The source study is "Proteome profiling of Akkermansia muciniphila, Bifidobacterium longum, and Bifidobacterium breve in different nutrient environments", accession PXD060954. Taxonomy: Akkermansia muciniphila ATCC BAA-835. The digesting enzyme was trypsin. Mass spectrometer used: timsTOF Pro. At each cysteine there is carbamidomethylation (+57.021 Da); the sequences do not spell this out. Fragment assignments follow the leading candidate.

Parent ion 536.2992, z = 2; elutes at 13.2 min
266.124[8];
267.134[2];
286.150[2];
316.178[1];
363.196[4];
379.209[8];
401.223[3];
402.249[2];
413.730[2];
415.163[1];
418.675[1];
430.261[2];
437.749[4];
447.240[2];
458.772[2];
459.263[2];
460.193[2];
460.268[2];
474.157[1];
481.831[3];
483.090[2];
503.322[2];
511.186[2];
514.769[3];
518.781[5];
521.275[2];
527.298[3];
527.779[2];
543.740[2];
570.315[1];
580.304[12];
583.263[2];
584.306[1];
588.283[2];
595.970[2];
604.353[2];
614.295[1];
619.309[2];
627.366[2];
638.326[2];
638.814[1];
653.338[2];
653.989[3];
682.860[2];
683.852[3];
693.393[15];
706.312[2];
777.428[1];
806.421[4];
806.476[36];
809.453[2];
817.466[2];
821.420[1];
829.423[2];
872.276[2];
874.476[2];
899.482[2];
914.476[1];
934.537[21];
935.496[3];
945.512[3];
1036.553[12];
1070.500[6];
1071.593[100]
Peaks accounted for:
mz,ion
580.304,y4
693.393,y5
806.476,y6
934.537,y7
266.124,b2
379.209,b3
286.150,y2-H2O
458.772,y7-H2O++
459.263,y7-NH3++
638.326,b5-NH3
527.298,prec-H2O++
1071.593,prec
503.322,internal IIYL
Candidate: HQIIYLER
Estimated confidence: very high, 98%
Not ruled out: none found
PTMs: none
Intensity explained: 64%
Protein match: Extracellular solute-binding protein family 5 (Amuc_1685, B2UM59)
Location: 655-662
Protein's organism: Akkermansia muciniphila
Residues the ladder does not order: Y5-R8